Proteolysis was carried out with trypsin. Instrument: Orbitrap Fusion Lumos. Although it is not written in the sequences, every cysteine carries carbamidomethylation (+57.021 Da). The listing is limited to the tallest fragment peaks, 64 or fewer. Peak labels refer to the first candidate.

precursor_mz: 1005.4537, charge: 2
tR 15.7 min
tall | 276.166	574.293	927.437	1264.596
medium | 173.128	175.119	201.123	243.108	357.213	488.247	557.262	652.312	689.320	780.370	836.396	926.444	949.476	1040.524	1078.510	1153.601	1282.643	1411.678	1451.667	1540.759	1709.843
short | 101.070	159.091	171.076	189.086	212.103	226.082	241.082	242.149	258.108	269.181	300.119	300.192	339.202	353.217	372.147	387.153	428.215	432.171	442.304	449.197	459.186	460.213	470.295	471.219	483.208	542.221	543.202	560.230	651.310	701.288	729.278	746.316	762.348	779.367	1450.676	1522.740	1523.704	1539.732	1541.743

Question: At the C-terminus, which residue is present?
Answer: It is arginine (R).

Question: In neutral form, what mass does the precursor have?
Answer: The value is 2008.893 Da, the product of (m/z − 1.00728) and 2.

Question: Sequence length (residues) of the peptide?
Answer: Its length is 16 residues.

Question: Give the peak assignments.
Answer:
y5: 574.29
y10: 1264.60
y9: 1078.51
y8: 949.48
y7: 836.40
y1: 175.12
y6: 689.32
y5-NH3: 557.26
NQ internal: 243.11
y11 M+1: 1451.67
y11: 1450.68
b5-NH3: 543.20
b5: 560.23
b3-H2O: 300.12
immonium W: 159.09
b4: 432.17
b2: 189.09
b2-H2O: 171.08
b6-NH3: 729.28
immonium Q: 101.07
b5-H2O: 542.22
PN internal: 212.10
SENQ internal: 459.19
b6: 746.32
y4-NH3: 460.21

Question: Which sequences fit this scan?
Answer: TSENQWWELFDPNTSR
How sure: firm
Could also be: none found

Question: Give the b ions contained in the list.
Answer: b2, b4, b5 and b6.